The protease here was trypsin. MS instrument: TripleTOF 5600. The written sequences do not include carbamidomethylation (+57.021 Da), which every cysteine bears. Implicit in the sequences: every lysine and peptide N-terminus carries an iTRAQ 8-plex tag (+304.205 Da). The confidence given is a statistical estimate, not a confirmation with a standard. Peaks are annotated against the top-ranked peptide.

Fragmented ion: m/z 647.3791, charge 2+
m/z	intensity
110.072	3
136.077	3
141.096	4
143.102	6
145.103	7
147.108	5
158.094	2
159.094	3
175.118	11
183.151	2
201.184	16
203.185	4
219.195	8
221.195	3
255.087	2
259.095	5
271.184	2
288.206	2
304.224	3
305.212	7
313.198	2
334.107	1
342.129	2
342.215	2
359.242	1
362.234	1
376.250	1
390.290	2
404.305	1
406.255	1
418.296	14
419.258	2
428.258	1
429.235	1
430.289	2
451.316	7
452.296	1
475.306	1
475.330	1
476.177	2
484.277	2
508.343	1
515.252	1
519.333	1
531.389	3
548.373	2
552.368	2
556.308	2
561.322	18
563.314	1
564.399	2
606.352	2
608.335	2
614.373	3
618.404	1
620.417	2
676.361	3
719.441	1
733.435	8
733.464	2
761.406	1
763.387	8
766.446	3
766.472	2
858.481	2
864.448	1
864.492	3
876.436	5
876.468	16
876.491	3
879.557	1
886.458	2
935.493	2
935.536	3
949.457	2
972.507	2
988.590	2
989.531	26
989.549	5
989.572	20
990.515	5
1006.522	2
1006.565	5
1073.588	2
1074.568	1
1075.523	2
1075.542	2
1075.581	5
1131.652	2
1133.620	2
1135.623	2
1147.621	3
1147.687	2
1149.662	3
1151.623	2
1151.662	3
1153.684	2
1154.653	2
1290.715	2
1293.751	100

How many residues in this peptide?
A total of 9 residues.

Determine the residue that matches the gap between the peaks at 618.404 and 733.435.
The difference is 115.031, which corresponds to aspartate (D), residue mass 115.027.

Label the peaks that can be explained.
175.12 = y1 | 288.21 = y2 | 359.24 = y3 | 430.29 = y4 | 561.32 = y5 | 676.36 = y6 | 763.39 = y7 | 876.47 = y8 | 418.30 = b1 | 531.39 = b2 | 618.40 = b3 | 733.44 = b4 | 864.49 = b5 | 935.54 = b6 | 1006.57 = b7 | 158.09 = y1-NH3 | 271.18 = y2-NH3 | 342.22 = y3-NH3 | 334.11 = internal-SDM | 305.21 = cleaved tag

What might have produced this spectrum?
LLSDMAAIR - 0.99

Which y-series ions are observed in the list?
y1, y2, y3, y4, y5, y6, y7 and y8.

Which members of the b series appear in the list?
b1, b2, b3, b4, b5, b6 and b7.